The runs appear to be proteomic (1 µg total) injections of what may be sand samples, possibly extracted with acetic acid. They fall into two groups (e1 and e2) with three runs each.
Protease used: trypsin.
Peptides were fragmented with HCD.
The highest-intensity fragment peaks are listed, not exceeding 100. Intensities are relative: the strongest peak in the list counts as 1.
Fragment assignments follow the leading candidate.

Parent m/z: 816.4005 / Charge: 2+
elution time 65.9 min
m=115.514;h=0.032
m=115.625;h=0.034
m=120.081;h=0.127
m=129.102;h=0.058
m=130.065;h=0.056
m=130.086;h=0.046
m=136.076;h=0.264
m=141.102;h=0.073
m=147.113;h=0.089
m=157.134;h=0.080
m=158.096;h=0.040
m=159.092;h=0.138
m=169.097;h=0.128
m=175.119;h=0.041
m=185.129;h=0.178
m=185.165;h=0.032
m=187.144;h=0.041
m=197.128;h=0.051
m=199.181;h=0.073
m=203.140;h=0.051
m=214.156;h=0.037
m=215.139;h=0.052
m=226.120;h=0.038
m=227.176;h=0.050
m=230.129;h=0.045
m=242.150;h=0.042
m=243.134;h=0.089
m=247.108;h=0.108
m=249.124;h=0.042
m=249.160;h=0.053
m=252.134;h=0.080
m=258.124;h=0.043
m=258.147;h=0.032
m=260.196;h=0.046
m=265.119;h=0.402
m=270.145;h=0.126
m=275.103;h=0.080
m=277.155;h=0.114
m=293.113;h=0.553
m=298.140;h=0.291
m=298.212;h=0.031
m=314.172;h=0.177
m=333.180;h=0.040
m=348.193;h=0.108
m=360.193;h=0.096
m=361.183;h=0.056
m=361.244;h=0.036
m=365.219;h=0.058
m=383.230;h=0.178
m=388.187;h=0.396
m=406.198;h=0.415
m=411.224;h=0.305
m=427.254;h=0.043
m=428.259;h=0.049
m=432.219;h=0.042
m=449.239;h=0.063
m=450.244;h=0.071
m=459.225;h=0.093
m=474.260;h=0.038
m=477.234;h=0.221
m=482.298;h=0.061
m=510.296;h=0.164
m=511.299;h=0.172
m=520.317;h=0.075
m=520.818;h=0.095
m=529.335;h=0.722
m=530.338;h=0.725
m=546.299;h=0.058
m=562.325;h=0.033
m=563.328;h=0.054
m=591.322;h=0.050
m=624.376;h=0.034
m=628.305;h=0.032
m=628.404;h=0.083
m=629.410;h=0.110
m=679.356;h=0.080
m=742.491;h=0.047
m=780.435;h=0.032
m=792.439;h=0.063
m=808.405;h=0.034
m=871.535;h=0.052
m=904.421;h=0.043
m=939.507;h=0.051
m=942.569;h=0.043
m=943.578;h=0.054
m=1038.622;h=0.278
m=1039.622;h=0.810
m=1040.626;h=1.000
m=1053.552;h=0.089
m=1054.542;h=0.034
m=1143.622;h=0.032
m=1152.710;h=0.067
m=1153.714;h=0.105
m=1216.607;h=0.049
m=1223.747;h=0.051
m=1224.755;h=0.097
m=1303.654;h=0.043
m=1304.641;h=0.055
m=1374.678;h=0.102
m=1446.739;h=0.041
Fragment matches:
| m/z | ion |
|---|---|
| 136.076 | Y immonium |
| 159.092 | W immonium |
| 120.081 | F immonium |
| 1374.678 | y11 |
| 1053.552 | y8 |
| 679.356 | y5 |
| 792.439 | y6 |
| 939.507 | y7 |
| 1216.607 | y9 |
| 230.129 | a2 |
| 258.124 | b2 |
| 1303.654 | y10 |
| 175.119 | y1 |
Likeliest peptide: WAASYNFLYNLNR
Posterior probability: 0.90
Formula: C77H106N20O20
Calculated mass: 1630.7892 Da
Error: -1.7 ppm
Intensity explained: 9%
Cleavages seen: 8 of 12
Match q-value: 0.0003
Observed mass: 1630.786 Da
Order not shown by the fragments: W1-A2, Y9-N12